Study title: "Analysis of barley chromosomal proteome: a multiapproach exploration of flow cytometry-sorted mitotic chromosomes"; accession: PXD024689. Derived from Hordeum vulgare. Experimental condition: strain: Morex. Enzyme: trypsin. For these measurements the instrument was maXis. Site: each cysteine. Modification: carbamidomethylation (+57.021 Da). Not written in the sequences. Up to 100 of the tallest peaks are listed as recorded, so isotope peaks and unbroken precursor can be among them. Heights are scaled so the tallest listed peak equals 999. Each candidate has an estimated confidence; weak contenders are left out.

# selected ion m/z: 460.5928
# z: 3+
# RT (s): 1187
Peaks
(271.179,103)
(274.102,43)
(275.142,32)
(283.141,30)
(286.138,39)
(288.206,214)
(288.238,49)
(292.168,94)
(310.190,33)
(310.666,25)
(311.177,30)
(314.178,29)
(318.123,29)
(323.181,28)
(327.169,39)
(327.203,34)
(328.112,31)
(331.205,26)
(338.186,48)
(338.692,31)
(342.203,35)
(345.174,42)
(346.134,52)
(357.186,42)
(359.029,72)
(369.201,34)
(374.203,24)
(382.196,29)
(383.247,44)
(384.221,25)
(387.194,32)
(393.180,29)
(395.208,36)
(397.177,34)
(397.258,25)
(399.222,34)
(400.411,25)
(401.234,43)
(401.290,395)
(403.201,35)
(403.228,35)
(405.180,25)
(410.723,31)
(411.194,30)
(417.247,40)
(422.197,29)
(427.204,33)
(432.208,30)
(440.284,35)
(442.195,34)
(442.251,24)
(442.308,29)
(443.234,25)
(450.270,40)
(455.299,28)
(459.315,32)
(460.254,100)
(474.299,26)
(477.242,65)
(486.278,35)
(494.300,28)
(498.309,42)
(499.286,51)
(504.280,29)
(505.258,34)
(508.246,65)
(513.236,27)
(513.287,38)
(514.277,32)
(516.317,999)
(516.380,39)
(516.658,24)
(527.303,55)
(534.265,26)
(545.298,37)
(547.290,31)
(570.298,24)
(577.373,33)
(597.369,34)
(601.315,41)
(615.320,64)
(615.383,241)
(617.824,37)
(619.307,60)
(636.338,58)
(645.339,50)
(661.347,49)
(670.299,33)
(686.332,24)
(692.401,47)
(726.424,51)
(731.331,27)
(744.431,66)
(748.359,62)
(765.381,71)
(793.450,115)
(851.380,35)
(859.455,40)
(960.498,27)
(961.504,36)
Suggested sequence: KYKTDEVDLLR
Match confidence: 99%
Share of listed intensity explained: 50%; Measured neutral mass: 1378.757 Da; Order taken from the database: K1-Y2, L10-R11
Fragment assignments: 288.206 is y2, 401.290 is y3, 516.317 is y4, 615.383 is y5, 744.431 is y6, 859.455 is y7, 960.498 is y8, 292.168 is b2, 636.338 is b5, 765.381 is b6, 271.179 is y2-NH3, 498.309 is y4-H2O, 499.286 is y4-NH3, 597.369 is y5-H2O, 726.424 is y6-H2O, 617.824 is y10-NH3²⁺, 275.142 is b2-NH3, 403.228 is b3-NH3, 504.280 is b4-NH3, 619.307 is b5-NH3, 748.359 is b6-NH3, 342.203 is internal DLL, 508.246 is internal YKTD